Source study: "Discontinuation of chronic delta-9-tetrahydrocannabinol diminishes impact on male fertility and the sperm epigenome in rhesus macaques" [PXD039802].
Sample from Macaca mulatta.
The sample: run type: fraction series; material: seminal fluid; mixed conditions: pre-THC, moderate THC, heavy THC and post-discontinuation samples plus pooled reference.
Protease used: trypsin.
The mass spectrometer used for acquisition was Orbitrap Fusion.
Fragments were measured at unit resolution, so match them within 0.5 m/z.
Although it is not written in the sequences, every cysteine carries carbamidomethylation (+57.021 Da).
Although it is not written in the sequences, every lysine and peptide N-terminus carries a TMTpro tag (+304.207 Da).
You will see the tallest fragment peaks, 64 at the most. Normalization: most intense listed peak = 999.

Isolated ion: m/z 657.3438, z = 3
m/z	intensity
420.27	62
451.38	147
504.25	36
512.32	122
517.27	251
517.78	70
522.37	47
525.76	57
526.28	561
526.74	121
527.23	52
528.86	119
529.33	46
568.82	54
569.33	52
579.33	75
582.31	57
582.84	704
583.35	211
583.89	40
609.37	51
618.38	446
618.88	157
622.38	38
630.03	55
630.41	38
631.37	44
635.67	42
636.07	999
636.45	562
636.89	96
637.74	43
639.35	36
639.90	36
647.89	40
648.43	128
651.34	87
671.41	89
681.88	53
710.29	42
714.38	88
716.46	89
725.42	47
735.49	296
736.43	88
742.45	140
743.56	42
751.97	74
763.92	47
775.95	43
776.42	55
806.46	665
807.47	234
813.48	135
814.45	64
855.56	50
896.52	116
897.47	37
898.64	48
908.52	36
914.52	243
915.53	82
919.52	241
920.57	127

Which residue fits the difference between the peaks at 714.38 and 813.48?
The spacing of 99.10 matches valine (V), whose residue mass is 99.07.

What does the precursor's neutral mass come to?
Take the m/z, subtract 1.00728, multiply what remains by 3, and you get 1969.010 Da.

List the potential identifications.
DMYVTHLASGM[+15.9949]LGVR
Estimated confidence: firm

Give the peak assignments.
b1 420.27, b6^2 526.28, y10^2 528.86, y11^2 579.33, b7^2 582.84, b8^2 618.38, y6-H2O 630.41, y6-NH3 631.37, y6 648.43, b3 714.38, y7 735.49, y7 iso1 736.43, b11^2 763.92, y14^2 775.95, y8 806.46, y8 iso1 807.47, b4 813.48, b4 iso1 814.45, b5-H2O 896.52, b5-H2O iso1 897.47, b14^2 898.64, b5 914.52, b5 iso1 915.53, y9 919.52, y9 iso1 920.57

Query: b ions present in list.
b1, b3, b4, b5, b6, b7, b8, b11 and b14.

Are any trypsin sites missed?
No missed sites.

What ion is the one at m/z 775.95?
m/z 775.95 is labelled y14^2, which refers to the last 14 residues (MYVTHLASGMLGVR), charge 2+.